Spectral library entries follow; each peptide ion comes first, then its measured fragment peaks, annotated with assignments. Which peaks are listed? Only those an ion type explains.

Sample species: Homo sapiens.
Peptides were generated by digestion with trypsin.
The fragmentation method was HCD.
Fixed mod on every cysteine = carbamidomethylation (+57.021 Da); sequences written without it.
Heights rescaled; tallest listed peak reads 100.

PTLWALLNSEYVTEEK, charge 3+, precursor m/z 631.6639
136.076(100) Y immonium, 768.379(82) y6, 682.394(75) b6
506.248(72) y4, 569.310(71) b5, 605.317(47) y5
102.056(39) E immonium, 984.462(37) y8, 1098.501(34) y9
147.113(34) y1, 129.103(31) y1-18, 228.135(30) int. LN
276.156(29) y2, 897.425(26) y7, 181.098(25) b2-18
312.193(24) b3, 371.209(23) int. LWA, 294.182(23) b3-18
498.272(22) b4, 551.299(22) b5-18, 171.114(21) a2
199.108(20) b2, 258.146(19) y2-18, 654.404(18) a6
235.145(17) int. YV-28, 217.083(16) int. SE, 130.087(16) y1-17
387.189(16) y3-18, 1081.472(16) y9-17, 405.202(15) y3
541.316(15) a5, 795.475(15) b7, 202.083(14) int. NS
159.093(14) W immonium, 231.098(13) int. TE, 183.114(12) int. VT-18
197.129(12) int. TL-18, 664.389(12) b6-18, 201.124(12) int. VT
157.134(11) int. AL-28, 189.087(11) int. SE-28, 470.276(11) a4
1080.484(11) y9-18, 215.140(11) int. TL, 199.072(10) int. SE-18
173.129(10) int. VT-28, 185.129(9) int. AL, 263.141(9) int. YV
130.066(9) y2-17^2+, 484.293(9) int. LWAL, 331.126(8) int. NSE
184.072(8) int. NS-18, 258.124(8) int. WA
Reliability: 99%

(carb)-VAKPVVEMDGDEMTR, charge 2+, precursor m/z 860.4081
1378.598(100) y12, 708.298(56) y6, 536.247(30) y4
143.081(22) b1, 1182.471(22) y10, 1083.401(19) y9
175.119(16) y1, 954.367(15) y8, 296.196(10) int. PVV
1281.544(10) y11, 823.324(8) y7, 407.207(7) y3
425.240(4) int. PVVE, 214.117(3) b2, 651.274(3) y5
Reliability: 99%